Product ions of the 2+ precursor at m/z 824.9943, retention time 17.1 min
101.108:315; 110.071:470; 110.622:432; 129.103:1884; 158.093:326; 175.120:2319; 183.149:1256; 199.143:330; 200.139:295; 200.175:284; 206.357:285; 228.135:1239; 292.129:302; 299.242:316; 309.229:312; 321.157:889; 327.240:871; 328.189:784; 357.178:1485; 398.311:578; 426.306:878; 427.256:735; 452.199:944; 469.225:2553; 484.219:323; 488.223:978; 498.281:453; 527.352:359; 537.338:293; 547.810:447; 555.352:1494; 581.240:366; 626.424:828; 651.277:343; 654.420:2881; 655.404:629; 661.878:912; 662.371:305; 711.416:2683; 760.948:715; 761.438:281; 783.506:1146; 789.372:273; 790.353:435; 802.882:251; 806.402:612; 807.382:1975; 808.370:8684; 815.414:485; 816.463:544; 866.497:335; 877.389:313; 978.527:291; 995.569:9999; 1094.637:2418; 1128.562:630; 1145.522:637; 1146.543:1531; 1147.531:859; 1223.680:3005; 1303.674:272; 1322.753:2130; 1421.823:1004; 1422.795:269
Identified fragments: a1 101.108, y1-NH3 158.093, y1 175.120, int(VV) 199.143, a2 200.175, a3 299.242, b3-H2O 309.229, b3 327.240, int(VVE) 328.189, b4 426.306, int(VVVE) 427.256, y9 2+ 498.281, b5-H2O 537.338, b5 555.352, a6 626.424, b6 654.420, y12 2+ 661.878, y13 2+ 711.416, y14 2+ 760.948, b8 866.497, y9 995.569, y10 1094.637, y11 1223.680, y12 1322.753, y13 1421.823
Proposed peptide: KVVVEVPDKNGPIVR 0.99
Monoisotopic mass: 1647.9672 Da
Bonds covered: 8 of 14
Taxon: Methanococcus maripaludis

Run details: Organisms in this study: Nitratidesulfovibrio vulgaris str. Hildenborough and Methanococcus maripaludis S2. The sample: material: whole cells; medium: CCMA medium, anaerobic, 37 °C; time: stationary phase. Proteolysis was carried out with trypsin. Run on Orbitrap Exploris 480, fragmented with HCD.